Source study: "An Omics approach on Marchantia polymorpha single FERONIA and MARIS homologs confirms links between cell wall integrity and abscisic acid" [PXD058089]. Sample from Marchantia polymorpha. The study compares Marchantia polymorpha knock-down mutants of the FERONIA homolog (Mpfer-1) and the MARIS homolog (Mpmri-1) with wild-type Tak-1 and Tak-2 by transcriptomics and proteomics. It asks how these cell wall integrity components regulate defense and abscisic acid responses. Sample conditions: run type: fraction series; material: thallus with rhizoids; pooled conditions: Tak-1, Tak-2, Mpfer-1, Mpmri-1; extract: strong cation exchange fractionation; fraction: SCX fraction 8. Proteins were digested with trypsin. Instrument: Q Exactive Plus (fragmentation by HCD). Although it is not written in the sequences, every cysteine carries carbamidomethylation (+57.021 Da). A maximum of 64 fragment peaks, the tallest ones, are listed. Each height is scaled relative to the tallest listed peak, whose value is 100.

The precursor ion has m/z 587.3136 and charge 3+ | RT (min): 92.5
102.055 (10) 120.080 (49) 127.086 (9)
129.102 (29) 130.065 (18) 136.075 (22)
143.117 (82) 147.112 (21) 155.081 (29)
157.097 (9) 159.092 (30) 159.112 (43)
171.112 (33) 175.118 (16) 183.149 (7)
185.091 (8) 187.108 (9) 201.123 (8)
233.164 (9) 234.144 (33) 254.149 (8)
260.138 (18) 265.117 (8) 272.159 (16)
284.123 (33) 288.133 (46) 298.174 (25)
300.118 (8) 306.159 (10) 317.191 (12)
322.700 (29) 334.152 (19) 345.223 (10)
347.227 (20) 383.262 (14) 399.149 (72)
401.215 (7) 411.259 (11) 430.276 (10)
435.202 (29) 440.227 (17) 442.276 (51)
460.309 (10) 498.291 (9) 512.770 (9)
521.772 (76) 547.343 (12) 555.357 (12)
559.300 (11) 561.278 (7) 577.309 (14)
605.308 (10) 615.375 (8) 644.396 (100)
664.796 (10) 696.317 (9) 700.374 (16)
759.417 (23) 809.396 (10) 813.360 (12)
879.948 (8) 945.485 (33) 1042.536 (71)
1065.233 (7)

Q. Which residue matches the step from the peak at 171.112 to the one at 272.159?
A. Delta = 101.047; match: threonine (T) (residue mass 101.048).

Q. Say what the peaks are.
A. 147.112 y_1, 234.144 y_2, 347.227 y_3, 460.309 y_4, 547.343 y_5, 644.396 y_6, 322.700 y_6 2+, 759.417 y_7, 945.485 y_9, 1042.536 y_10, 521.772 y_10 2+, 171.112 b_2, 272.159 b_3, 605.308 b_5, 129.102 y_1-H2O, 512.770 y_10-H2O 2+, 254.149 b_3-H2O, 440.227 b_4-H2O, 700.374 b_6-H2O, 143.117 a_2, 577.309 a_5, 127.086 internal PG-CO, 155.081 internal PG, 157.097 internal PS-CO, 185.091 internal PS, 201.123 internal SL, 260.138 internal TW-CO, 284.123 internal PGE, 288.133 internal TW, 298.174 internal PSL, 300.118 internal DPS, 306.159 internal WF-CO, 334.152 internal WF, 399.149 internal PGED, 401.215 internal LTW, 411.259 internal PSLI, 435.202 internal TWF, 498.291 internal PSLIS, 102.055 imm E, 120.080 imm F, 159.092 imm W

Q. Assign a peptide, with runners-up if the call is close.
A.
#1 GLTWFIPGEDPSLISK, probability 99%